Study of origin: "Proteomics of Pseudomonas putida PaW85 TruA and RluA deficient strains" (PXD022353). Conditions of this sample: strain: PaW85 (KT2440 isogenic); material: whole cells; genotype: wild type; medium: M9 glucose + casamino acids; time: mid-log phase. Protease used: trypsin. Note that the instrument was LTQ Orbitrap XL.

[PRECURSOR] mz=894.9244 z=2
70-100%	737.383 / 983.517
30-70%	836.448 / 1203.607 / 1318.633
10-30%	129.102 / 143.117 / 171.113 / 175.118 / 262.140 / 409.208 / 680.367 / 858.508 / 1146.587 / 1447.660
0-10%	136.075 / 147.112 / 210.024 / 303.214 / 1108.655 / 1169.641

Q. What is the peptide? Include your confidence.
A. VAGNEDGYFVGGTLFDK
ID confidence: 0.99
Alternatives: n/a

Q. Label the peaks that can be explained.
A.
* 147.112 = y1
* 262.140 = y2
* 409.208 = y3
* 680.367 = y6
* 737.383 = y7
* 836.448 = y8
* 983.517 = y9
* 1146.587 = y10
* 1203.607 = y11
* 1318.633 = y12
* 1447.660 = y13
* 171.113 = b2
* 129.102 = y1-H2O
* 143.117 = a2
* 136.075 = immonium Y

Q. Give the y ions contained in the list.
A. y1, y2, y3, y6, y7, y8, y9, y10, y11, y12 and y13.

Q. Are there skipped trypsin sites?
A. It has none.

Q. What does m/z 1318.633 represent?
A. m/z 1318.633 corresponds to y12, i.e. the last 12 residues (DGYFVGGTLFDK), charge 1+.

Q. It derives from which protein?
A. methylmalonate-semialdehyde dehydrogenase (CoA acylating) (mmsA-I, Q88Q97), residues 355 to 371.